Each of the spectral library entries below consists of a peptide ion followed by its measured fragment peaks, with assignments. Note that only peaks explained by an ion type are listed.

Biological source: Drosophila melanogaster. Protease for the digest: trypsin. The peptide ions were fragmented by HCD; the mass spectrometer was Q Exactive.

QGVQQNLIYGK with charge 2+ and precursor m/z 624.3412
(101.071,41) a1,
(129.102,67) y1-H2O,
(130.086,28) y1-NH3,
(136.076,37) imm Y,
(147.113,51) y1,
(168.077,11) b2-H2O,
(186.088,30) b2,
(186.123,53) y2-H2O,
(204.134,83) y2,
(267.144,18) b3-H2O,
(268.130,24) b3-NH3,
(285.155,37) b3,
(341.218,98) int NLI,
(356.193,13) int VQQ,
(367.197,100) y3,
(395.201,13) b4-H2O,
(396.184,17) b4-NH3,
(480.279,21) y4,
(615.337,24) p-H2O²⁺,
(637.307,19) b6-H2O,
(638.296,15) b6-NH3,
(707.411,18) y6,
(750.393,24) b7-H2O,
(751.377,29) b7-NH3,
(818.443,12) y7-NH3,
(835.474,16) y7,
(863.471,20) b8-H2O,
(946.506,17) y8-NH3
Confidence: 99%

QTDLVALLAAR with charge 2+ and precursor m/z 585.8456
(101.071,18) a1,
(175.119,27) y1,
(202.119,8) a2,
(212.103,14) b2-H2O,
(213.087,8) b2-NH3,
(230.113,10) b2,
(300.166,8) y3-NH3,
(317.193,14) y3,
(327.129,25) b3-H2O,
(328.110,9) b3-NH3,
(345.142,9) b3,
(430.277,24) y4,
(440.214,14) b4-H2O,
(441.195,18) b4-NH3,
(540.268,8) b5-NH3,
(543.360,31) y5,
(576.840,26) p-H2O²⁺,
(614.403,100) y6,
(713.466,64) y7,
(826.551,22) y8,
(941.578,46) y9,
(1042.625,11) y10
Confidence: 99%

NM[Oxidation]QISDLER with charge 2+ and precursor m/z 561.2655
(101.071,16) imm Q,
(175.119,42) y1,
(198.087,22) b2-CH4SO,
(242.150,5) int QI,
(245.059,12) b2-NH3,
(262.085,48) b2,
(276.101,6) int M[Oxidation]Q,
(304.162,6) y2,
(326.145,13) b3-CH4SO,
(373.117,6) b3-NH3,
(390.143,17) b3,
(417.245,42) y3,
(422.213,5) y7-NH3²⁺,
(503.229,5) b4,
(532.272,16) y4,
(619.304,100) y5,
(732.388,68) y6,
(842.433,12) y7-H2O,
(843.425,29) y7-NH3,
(860.447,53) y7
Confidence: 99%

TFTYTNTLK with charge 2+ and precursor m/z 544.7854
(120.081,60) imm F,
(129.102,22) y1-H2O,
(130.086,12) y1-NH3,
(136.076,28) imm Y,
(147.113,22) y1,
(216.098,6) int TN,
(221.128,100) a2,
(237.122,7) int TY-CO,
(249.123,16) b2,
(265.118,5) int TY,
(299.137,5) int TNT-H2O,
(317.145,5) int TNT,
(361.244,4) y3,
(475.285,5) y4,
(536.266,9) p-NH3²⁺,
(576.335,14) y5,
(739.394,18) y6,
(840.445,29) y7
Confidence: 99%

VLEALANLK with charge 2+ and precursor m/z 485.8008
(102.055,16) imm E,
(129.102,44) y1-H2O,
(130.086,16) y1-NH3,
(147.113,33) y1,
(185.130,8) int AL,
(185.165,100) a2,
(186.087,7) int AN,
(195.149,7) b2-H2O,
(200.139,5) int NL-CO,
(201.087,6) int EA,
(213.160,40) b2,
(215.138,13) int LE-CO,
(228.134,6) int NL,
(243.134,11) int LE,
(260.197,15) y2,
(296.160,7) int LEA-H2O,
(299.171,13) int LAN,
(314.173,12) int LEA,
(342.204,5) b3,
(357.215,9) y3-NH3,
(370.207,5) int ALAN,
(374.239,21) y3,
(385.208,4) int EALA,
(412.257,12) int LANL,
(445.277,23) y4,
(558.359,14) y5,
(629.398,28) y6,
(740.430,10) y7-H2O,
(758.439,48) y7,
(871.524,11) y8
Confidence: 99%